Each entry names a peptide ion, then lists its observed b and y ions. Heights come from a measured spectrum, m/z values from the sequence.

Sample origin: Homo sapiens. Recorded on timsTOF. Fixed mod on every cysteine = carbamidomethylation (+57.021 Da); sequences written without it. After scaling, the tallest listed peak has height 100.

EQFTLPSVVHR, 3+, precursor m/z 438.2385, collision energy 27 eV
411.246=37% (y3)
506.225=72% (b4)
510.315=92% (y4)
597.347=79% (y5)
694.399=100% (y6)
807.484=40% (y7)
908.531=56% (y8)

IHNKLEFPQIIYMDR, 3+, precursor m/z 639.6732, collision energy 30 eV
441.745=62% (b7^2)
490.272=100% (b8^2)
518.268=67% (y8^2)
584.250=54% (y4)
591.802=83% (y9^2)
606.372=37% (b5)
610.843=60% (b10^2)
667.385=57% (b11^2)
697.334=69% (y5)
735.415=28% (b6)
748.917=88% (b12^2)
776.913=46% (y12^2)
810.418=43% (y6)
882.483=36% (b7)
902.464=59% (y14^2)
938.476=13% (y7)
1035.529=51% (y8)
1107.595=16% (b9)

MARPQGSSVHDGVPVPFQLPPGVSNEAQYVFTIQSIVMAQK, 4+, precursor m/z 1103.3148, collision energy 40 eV
477.249=36% (y4)
576.317=57% (y5)
759.878=58% (b15^2)
904.492=96% (y8)
1051.510=100% (b10)
1265.692=12% (y11)

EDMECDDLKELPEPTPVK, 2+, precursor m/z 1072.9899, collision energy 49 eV
343.234=33% (y3)
444.282=38% (y4)
541.334=85% (y5)
767.430=42% (y7)
880.514=54% (y8)
895.244=100% (b7)
1008.328=78% (b8)
1009.556=34% (y9)
1378.550=52% (b11)

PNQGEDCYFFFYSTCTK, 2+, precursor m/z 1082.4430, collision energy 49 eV
340.162=67% (b3)
397.183=75% (b4)
408.191=94% (y3)
509.239=90% (y4)
526.226=64% (b5)
596.271=100% (y5)
641.253=46% (b6)
759.334=61% (y6)
801.283=83% (b7)
906.403=82% (y7)
964.346=11% (b8)
1053.471=52% (y8)
1111.415=32% (b9)
1200.539=63% (y9)
1258.483=43% (b10)
1523.633=46% (y11)
1568.615=44% (b12)

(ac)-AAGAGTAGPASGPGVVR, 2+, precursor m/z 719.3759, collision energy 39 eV
242.114=83% (b3)
274.187=42% (y2)
313.151=69% (b4)
370.172=100% (b5)
471.220=38% (b6)
527.330=99% (y5)
542.257=63% (b7)
584.352=48% (y6)
599.278=33% (b8)
671.383=76% (y7)
696.331=17% (b9)
742.421=41% (y8)
839.473=71% (y9)
896.495=81% (y10)
967.532=69% (y11)
1068.580=47% (y12)
1125.601=63% (y13)

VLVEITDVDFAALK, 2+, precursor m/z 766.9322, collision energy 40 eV
312.228=62% (b3)
441.271=59% (b4)
549.340=34% (y5)
554.355=57% (b5)
664.366=44% (y6)
763.435=37% (y7)
770.429=100% (b7)
878.462=16% (y8)
979.509=62% (y9)
1092.594=33% (y10)
1221.636=15% (y11)
1320.705=16% (y12)

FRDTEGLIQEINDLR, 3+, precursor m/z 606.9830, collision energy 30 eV
444.233=76% (y7^2)
517.273=100% (y4)
630.357=57% (y5)
649.294=56% (b5)
706.315=80% (b6)
759.400=11% (y6)
819.400=47% (b7)
887.458=82% (y7)
932.484=92% (b8)
1000.542=77% (y8)

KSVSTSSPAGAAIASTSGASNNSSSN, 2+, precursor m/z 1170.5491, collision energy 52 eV
590.314=54% (b6)
622.243=100% (y6)
677.346=67% (b7)
709.275=99% (y7)
837.333=87% (y9)
845.436=59% (b9)
924.365=71% (y10)
973.495=82% (b11)
1044.532=66% (b12)
1112.445=24% (y12)
1157.616=11% (b13)
1183.482=80% (y13)
1228.653=37% (b14)

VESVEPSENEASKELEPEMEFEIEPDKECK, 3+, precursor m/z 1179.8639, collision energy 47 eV
307.143=78% (y2)
544.261=36% (b5)
758.344=32% (b14^2)
890.892=92% (y14^2)
971.432=100% (b9)
1011.955=88% (y16^2)
1341.101=78% (y22^2)

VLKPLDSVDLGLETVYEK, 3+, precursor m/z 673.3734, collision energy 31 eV
439.219=17% (y3)
484.277=60% (b9^2)
526.287=72% (y9^2)
538.287=100% (y4)
639.335=44% (y5)
666.419=95% (b6)
753.451=41% (b7)
768.377=98% (y6)
852.519=74% (b8)
938.483=68% (y8)
967.546=65% (b9)
1051.567=28% (y9)
1080.630=24% (b10)
1166.594=41% (y10)
1250.735=20% (b12)

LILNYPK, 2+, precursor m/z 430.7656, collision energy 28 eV
244.166=76% (y2)
407.229=98% (y3)
521.272=45% (y4)
617.366=25% (b5)
634.356=100% (y5)
747.440=28% (y6)

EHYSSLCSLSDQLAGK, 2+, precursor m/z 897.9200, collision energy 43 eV
267.109=77% (b2)
430.172=89% (b3)
516.314=56% (y5)
631.341=61% (y6)
717.320=87% (b6)
718.373=9% (y7)
831.457=100% (y8)
918.489=47% (y9)
1077.467=57% (b9)
1078.520=36% (y10)
1164.499=71% (b10)
1278.636=60% (y12)
1365.668=32% (y13)